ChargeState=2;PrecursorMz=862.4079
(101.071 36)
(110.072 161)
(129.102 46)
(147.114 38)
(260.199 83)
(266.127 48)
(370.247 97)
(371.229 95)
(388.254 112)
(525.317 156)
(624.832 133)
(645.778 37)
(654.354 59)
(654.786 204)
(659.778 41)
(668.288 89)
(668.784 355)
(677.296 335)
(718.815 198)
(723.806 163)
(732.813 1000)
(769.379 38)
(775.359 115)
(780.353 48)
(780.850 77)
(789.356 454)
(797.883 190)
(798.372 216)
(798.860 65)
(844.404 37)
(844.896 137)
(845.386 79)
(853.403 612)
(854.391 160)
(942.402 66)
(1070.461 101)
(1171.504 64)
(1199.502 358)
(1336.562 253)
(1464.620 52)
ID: EGSSDRYFQEHQLK
Conf.: 99%
Formula: C74H110N22O26 | Calculated monoisotopic mass: 1722.7962 Da | Mass error: +2.9 ppm | Bond coverage: 9 of 13 | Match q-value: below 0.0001 | Protein match: Inosine-5'-monophosphate dehydrogenase (guaB, A0A1M6CIL3) | Position in protein: 397-410
Ion assignments: 732.813 [b12++]; 853.403 [precursor-H2O++]; 789.356 [b13++]; 1199.502 [b10]; 668.784 [b11++]; 1336.562 [b11]; 797.883 [y13++]; 723.806 [b12-H2O++]; 110.072 [imm(H)]; 525.317 [y4]; 624.832 [y9++]; 388.254 [y3]; 1070.461 [b9]; 370.247 [y3-H2O]; 371.229 [y3-NH3]; 260.199 [y2]; 780.850 [b13-NH3++]; 942.402 [b8]; 1171.504 [a10]; 654.354 [y5]; 1464.620 [b12]; 780.353 [b13-H2O++]; 266.127 [internal-HQ]; 129.102 [y1-H2O]; 659.778 [b11-H2O++]; 769.379 [y12++]; 147.114 [y1]; 101.071 [imm(Q)]

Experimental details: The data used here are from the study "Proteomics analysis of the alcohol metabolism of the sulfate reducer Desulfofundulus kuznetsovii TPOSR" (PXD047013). Species of origin: Desulfofundulus sp. TPOSR. Cleaved with trypsin. Fragment spectra were generated by HCD and measured on Orbitrap Exploris 480.